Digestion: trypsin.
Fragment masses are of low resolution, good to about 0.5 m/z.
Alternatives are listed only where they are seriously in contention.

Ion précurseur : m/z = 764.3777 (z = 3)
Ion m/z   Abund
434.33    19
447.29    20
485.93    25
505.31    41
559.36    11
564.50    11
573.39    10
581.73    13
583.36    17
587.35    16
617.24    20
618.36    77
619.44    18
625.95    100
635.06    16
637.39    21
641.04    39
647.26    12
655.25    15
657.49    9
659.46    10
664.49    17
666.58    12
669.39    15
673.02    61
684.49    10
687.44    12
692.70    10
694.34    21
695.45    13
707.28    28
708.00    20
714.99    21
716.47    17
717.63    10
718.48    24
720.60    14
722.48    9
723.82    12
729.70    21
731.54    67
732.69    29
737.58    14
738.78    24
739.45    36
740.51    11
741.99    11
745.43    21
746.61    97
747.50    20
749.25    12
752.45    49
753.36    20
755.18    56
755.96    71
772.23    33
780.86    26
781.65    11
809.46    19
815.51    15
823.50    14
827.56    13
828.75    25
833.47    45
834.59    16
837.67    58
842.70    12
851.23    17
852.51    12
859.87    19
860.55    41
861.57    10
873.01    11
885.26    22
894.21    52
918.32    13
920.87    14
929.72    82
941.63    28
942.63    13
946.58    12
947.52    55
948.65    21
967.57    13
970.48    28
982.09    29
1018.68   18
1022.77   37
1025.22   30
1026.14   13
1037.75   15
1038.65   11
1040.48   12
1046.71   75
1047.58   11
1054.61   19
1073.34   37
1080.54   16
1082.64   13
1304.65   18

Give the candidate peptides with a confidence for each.
MDKFTDM[+15.9949]M[+15.9949]LKETGILGMIGK
Match confidence: 95%
Also possible: none close

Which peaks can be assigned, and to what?
- 505.31: y5
- 618.36: y6
- 619.44: y6 iso1
- 637.39: b10²⁺
- 731.54: y7
- 732.69: y7 iso1
- 752.45: b12²⁺
- 780.86: b13²⁺
- 837.67: b14²⁺
- 894.21: b15²⁺
- 1018.68: y10
- 1073.34: b19²⁺
- 1080.54: y19²⁺